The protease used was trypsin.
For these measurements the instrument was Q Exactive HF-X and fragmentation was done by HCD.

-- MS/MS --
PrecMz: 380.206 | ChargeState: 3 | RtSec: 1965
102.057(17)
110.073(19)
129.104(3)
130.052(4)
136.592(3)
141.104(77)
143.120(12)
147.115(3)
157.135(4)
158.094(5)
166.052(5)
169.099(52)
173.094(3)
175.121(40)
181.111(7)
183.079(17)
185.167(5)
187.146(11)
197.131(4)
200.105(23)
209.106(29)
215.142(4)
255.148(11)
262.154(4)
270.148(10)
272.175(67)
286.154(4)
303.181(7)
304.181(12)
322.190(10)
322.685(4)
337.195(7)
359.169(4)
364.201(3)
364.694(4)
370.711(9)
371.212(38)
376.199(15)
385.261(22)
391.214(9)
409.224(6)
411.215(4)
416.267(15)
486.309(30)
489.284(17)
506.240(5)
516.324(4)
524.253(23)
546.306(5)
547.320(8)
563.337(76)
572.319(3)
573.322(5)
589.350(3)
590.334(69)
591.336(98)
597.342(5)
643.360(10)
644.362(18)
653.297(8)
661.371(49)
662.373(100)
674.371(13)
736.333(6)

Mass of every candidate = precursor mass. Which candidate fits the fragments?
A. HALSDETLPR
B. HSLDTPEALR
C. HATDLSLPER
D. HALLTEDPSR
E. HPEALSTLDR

HALSDETLPR, labeled A. Matched b and y ions: 10 for A, 1 for B, 2 for C, 4 for D and 1 for E.

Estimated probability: 0.99
Peaks accounted for: 102.057 immonium E; 110.073 immonium H; 136.592 y2^2; 158.094 y1-NH3; 175.121 y1; 181.111 a2; 209.106 b2; 255.148 y2-NH3; 272.175 y2; 304.181 b3-H2O; 322.190 b3; 385.261 y3; 391.214 b4-H2O; 409.224 b4; 486.309 y4; 506.240 b5-H2O; 524.253 b5; 597.342 y5-H2O; 653.297 b6; 736.333 b7-H2O